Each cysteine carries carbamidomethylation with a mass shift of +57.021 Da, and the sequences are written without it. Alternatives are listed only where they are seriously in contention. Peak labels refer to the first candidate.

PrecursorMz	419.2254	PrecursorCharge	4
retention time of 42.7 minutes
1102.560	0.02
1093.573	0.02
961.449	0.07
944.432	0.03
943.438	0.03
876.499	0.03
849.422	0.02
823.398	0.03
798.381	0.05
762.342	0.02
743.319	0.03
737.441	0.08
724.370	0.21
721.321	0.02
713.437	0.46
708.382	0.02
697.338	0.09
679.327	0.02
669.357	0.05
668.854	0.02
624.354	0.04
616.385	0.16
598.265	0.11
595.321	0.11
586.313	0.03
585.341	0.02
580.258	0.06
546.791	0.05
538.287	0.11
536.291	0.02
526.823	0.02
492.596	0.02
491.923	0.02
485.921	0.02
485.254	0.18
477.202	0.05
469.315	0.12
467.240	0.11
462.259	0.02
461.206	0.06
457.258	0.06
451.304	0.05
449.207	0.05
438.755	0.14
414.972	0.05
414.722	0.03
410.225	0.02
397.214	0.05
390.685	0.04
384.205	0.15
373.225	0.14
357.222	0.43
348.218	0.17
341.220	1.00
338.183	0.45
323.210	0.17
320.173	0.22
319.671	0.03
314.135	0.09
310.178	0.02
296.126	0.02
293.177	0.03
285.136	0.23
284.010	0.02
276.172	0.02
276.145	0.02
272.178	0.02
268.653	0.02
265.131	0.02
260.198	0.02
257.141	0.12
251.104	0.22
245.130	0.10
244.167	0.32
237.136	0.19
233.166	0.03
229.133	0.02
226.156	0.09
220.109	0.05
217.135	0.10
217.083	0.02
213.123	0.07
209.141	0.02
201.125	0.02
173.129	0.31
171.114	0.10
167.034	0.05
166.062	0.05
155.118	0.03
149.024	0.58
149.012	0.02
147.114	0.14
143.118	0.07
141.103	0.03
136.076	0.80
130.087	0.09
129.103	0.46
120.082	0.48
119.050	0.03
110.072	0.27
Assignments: 147.114 = y_1+ +K; 244.167 = y_2+ +P; 341.220 = y_3+ +P; 171.114 = y_3++; 469.315 = y_4+ +K; 616.385 = y_5+ +F; 713.437 = y_6+ +P; 357.222 = y_6++; 876.499 = y_7+ +Y; 438.755 = y_7++; 546.791 = y_9++ +TD; 595.321 = y_10++ +P; 397.214 = y_10+++; 668.854 = y_11++ +F; 491.923 = y_12+++ +H; 201.125 = b_2+ +TV; 338.183 = b_3+ +H; 485.254 = b_4+ +F; 798.381 = b_7+ +PTD; 961.449 = b_8+ +Y; 129.103 = y_1-H2O+; 130.087 = y_1-NH3+; 226.156 = y_2-H2O+; 323.210 = y_3-H2O+; 451.304 = y_4-H2O+; 586.313 = y_10-H2O++; 320.173 = b_3-H2O+; 467.240 = b_4-H2O+; 390.685 = b_7-H2O++; 943.438 = b_8-H2O+; 173.129 = a_2+; 457.258 = a_4+; 414.722 = prec-H2O++++; 414.972 = prec-NH3++++; 209.141 = internal VH-CO; 217.083 = internal TD; 217.135 = internal FP-CO; 237.136 = internal VH; 245.130 = internal FP; 257.141 = internal HF-CO; 276.172 = internal FK; 285.136 = internal HF; 296.126 = internal PTD-H2O; 314.135 = internal PTD; 373.225 = internal PFK; 384.205 = internal VHF; 461.206 = internal FPTD; 477.202 = internal PTDY; 536.291 = internal YPFK; 721.321 = internal PTDYPF; 110.072 = H immonium; 120.082 = F immonium; 136.076 = Y immonium
Ranking:
1. TVHFPTDYPFKPPK | confident
Mods: none; Elemental formula: C82H116N18O20; Theoretical neutral mass: 1672.8613 Da; Explained intensity: 75%; Cleavages seen: 11 of 13; Protein match: Ubiquitin-conjugating enzyme E2 D1 (UBE2D1, P51668); Location: 53-66

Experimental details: The sample analysed here came from Homo sapiens. The data were collected using HCD fragmentation.